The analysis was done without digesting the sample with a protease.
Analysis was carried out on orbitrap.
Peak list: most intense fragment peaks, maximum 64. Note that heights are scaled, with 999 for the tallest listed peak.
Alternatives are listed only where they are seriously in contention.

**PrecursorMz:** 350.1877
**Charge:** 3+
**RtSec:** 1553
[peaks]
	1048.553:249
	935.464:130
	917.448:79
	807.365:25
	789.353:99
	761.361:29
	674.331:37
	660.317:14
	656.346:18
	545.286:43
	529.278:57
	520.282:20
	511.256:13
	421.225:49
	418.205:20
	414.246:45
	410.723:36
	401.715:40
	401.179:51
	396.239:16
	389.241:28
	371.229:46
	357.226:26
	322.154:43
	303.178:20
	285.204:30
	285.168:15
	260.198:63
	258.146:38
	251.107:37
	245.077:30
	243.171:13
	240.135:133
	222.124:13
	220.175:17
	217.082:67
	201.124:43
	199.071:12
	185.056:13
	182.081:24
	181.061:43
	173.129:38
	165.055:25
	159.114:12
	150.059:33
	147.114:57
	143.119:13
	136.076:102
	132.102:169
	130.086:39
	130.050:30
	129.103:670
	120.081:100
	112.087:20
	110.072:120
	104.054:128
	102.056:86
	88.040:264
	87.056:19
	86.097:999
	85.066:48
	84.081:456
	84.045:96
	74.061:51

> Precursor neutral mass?
Result 1047.541 Da; calc: (m/z − 1.00728) × 3.

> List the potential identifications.
DERKMEKL (confidence 0.99)

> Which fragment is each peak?
84.045 = immonium E-18; 84.081 = immonium K-17; 86.097 = immonium L/I; 88.040 = a1; 102.056 = immonium E; 104.054 = immonium M; 112.087 = immonium R-17; 132.102 = y1; 217.082 = a2; 243.171 = y2-17; 245.077 = b2; 260.198 = y2; 371.229 = y3-18; 389.241 = y3; 396.239 = internal-ERK-18; 401.179 = b3; 414.246 = internal-ERK; 520.282 = y4; 529.278 = b4; 545.286 = internal-ERKM; 660.317 = b5; 761.361 = a6; 789.353 = b6; 917.448 = b7; 1048.553 = prec

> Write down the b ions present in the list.
b2, b3, b4, b5, b6 and b7.

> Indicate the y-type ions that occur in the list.
y1, y2, y3 and y4.

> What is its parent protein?
Talin-2 (TLN2, Q9Y4G6), residues 156 to 163.

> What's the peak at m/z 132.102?
m/z 132.102 corresponds to y1, i.e. the last residue (L), charge 1+.